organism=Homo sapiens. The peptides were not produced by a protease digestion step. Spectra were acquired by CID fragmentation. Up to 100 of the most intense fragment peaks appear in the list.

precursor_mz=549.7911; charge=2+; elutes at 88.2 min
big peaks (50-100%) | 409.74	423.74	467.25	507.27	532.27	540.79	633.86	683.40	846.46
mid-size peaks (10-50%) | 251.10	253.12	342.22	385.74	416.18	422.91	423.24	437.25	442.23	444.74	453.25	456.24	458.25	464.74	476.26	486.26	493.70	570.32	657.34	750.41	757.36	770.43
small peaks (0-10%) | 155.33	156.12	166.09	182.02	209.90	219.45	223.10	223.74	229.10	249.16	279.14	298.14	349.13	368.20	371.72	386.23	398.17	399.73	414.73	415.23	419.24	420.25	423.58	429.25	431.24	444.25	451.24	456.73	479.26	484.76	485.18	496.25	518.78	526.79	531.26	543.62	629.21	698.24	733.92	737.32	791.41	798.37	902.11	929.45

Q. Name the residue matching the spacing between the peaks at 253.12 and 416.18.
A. Observed difference: 163.06. Matching residue: tyrosine (Y). Residue mass: 163.06.

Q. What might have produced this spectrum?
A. GRKPMLYSF
Probability: 99%

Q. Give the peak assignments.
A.
253.12,y2
342.22,b3
398.17,y3-H2O
414.73,b7-H2O²⁺
415.23,b7-H2O²⁺+i
416.18,y3
423.74,b7²⁺
458.25,b8-H2O²⁺
467.25,b8²⁺
540.79,p-H2O²⁺
570.32,b5
683.40,b6
757.36,y6
846.46,b7

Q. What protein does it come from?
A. Carnitine O-palmitoyltransferase 1, liver isoform (CPT1A, P50416), residues 159 to 167.

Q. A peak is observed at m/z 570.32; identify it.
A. m/z 570.32: b5, the first 5 residues (GRKPM), charge 1+.

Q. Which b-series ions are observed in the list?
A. b3, b5, b6, b7 and b8.